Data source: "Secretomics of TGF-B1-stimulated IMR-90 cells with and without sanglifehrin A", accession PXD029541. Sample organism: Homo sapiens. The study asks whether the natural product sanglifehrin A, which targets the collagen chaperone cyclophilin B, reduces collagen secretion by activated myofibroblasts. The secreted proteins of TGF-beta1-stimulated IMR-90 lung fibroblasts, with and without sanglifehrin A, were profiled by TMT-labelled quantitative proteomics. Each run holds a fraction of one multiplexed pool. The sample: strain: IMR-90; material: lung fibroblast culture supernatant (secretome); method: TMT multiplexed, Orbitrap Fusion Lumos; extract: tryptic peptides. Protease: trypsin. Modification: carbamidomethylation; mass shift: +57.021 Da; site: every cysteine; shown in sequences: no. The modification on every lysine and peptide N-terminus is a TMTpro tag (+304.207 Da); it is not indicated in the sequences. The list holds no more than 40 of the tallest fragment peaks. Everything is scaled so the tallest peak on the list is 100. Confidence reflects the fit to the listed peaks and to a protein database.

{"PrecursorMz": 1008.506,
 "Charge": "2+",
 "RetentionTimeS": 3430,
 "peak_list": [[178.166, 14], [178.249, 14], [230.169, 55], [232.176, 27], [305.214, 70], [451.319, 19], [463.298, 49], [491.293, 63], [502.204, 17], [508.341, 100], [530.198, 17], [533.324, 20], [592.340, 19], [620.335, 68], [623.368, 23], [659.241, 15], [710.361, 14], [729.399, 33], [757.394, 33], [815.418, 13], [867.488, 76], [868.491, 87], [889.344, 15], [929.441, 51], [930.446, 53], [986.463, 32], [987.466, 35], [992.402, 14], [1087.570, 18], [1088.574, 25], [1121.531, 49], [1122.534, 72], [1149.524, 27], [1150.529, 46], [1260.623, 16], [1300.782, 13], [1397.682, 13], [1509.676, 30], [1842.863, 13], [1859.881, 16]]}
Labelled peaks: 451.319 y1; 508.341 y2; 623.368 y3; 867.488 y5; 1087.570 y7; 491.293 b1; 620.335 b2; 757.394 b3; 929.441 b5; 986.463 b6; 1149.524 b7; 463.298 a1; 592.340 a2; 729.399 a3; 1121.531 a7; 305.214 whole tag; 930.446 b5+i; 987.466 b6+i; 1088.574 y7+i
Proposed peptide: WEHGDGYPFDGK, high, 99%
Calculated mass: 2015.0034 Da | Bond coverage: 9 of 11 | From protein: 72 kDa type IV collagenase (MMP2, P08253) | Position in protein: 176-187 | Species: Homo sapiens | Measured neutral mass: 2014.997 Da